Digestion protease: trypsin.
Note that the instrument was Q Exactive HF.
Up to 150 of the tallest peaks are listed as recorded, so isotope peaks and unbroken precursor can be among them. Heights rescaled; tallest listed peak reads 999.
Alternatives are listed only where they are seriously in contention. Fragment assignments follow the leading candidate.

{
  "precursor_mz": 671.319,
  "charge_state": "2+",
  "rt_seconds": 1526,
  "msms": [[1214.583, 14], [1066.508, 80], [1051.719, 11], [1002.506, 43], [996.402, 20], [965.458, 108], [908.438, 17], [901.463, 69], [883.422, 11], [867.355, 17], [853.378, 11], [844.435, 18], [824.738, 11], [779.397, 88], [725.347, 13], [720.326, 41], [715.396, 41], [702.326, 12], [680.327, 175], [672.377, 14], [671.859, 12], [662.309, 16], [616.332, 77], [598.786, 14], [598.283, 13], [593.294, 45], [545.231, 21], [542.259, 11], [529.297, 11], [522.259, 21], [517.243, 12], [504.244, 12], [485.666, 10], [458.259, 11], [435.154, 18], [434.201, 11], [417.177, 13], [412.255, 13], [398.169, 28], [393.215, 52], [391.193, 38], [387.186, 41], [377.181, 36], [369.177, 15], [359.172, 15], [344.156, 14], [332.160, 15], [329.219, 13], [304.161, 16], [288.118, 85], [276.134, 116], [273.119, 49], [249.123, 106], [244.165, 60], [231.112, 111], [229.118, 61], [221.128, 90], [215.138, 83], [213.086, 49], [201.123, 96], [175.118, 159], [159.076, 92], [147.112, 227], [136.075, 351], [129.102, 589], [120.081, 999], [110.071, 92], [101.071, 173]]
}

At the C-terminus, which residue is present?
K, that is, lysine.

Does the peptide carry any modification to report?
Yes, it is modified: oxidation on M11.

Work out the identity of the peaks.
y1 +K = 147.11; y3 +M(ox)V = 393.22; y4 +E = 522.26; y5 +A = 593.29; y6 +S = 680.33; y7 +V = 779.40; y8 +E = 908.44; y9 +G = 965.46; y10 +T = 1066.51; b3 +GAF = 276.13; b4 +T = 377.18; b5 +G = 434.20; b7 +EV = 662.31; y1-H2O = 129.10; y3-CH4SO = 329.22; y4-CH4SO = 458.26; y4-H2O = 504.24; y5-CH4SO = 529.30; y6-CH4SO = 616.33; y7-CH4SO = 715.40; y8-CH4SO = 844.44; y9-CH4SO = 901.46; y10-CH4SO = 1002.51; y11-H2O²⁺ = 598.28; b4-H2O = 359.17; b6-H2O = 545.23; a2 = 101.07; int TG = 159.08; int EV-CO = 201.12; int FT-CO = 221.13; int EV = 229.12; int FT-H2O = 231.11; int FT = 249.12; int TGE = 288.12; int TGEV = 387.19; int SAEM(ox) = 435.15; Imm-F = 120.08; y11-H2O²⁺+i = 598.79

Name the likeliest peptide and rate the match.
  GAFTGEVSAEM(ox)VK (confident, 99%)

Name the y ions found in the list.
y1, y3, y4, y5, y6, y7, y8, y9 and y10.

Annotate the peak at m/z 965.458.
m/z 965.458, ion y9, the last 9 residues (GEVSAEMVK), charge 1+.

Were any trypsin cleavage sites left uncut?
Zero.